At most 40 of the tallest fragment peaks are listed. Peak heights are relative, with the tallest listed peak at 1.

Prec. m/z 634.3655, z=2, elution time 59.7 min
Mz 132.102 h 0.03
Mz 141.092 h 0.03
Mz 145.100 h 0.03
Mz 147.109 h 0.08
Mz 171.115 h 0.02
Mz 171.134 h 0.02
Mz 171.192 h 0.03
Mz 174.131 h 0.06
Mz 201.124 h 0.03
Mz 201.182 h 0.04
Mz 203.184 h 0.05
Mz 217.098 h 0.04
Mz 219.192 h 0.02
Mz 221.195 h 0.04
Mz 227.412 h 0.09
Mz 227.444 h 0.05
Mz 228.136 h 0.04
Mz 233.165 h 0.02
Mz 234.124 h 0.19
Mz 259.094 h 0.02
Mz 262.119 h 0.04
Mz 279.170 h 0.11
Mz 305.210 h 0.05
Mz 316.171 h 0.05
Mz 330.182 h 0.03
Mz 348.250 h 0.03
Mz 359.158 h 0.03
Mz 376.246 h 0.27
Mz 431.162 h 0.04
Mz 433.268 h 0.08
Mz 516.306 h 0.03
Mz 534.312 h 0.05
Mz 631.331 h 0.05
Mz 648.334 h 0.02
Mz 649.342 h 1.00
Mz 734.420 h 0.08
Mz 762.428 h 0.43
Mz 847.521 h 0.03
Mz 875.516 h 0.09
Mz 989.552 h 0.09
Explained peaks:
| m/z | ion |
|---|---|
| 132.10 | y1 |
| 279.17 | y2 |
| 734.42 | y6 |
| 376.25 | b1 |
| 433.27 | b2 |
| 534.31 | b3 |
| 649.34 | b4 |
| 762.43 | b5 |
| 875.52 | b6 |
| 989.55 | b7 |
| 516.31 | b3-H2O |
| 631.33 | b4-H2O |
| 348.25 | a1 |
| 847.52 | a6 |
| 228.14 | internal-LN |
| 234.12 | internal-NF-CO |
| 262.12 | internal-NF |
| 305.21 | intact tag |
Top hit: [+304.2054]-AGTDLLNFL (0.99)
PTMs: an iTRAQ 8-plex tag on the N-terminus | Molecular formula: C51[13C]7H94N13[15N]O17 | Calculated mass: 1266.7127 Da | Precursor error: +3.0 ppm | Intensity explained: 76% | Bonds covered: 8 of 8 | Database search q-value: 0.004 | Precursor neutral mass: 1266.716 Da | Specificity: one end was not made by the enzyme | Residues the ladder does not order: none

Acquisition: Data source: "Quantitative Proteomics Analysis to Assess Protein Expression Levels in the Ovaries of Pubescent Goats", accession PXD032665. The sample was sourced from Capra hircus. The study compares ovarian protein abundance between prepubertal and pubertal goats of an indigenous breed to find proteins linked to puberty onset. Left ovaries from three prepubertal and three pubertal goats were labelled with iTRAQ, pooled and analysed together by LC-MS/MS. Sample conditions: strain: Anhui white goat; material: ovary; itraq mix: prepubertal and pubertal ovaries. Proteolytic enzyme: trypsin. Note that the instrument was Q Exactive HF.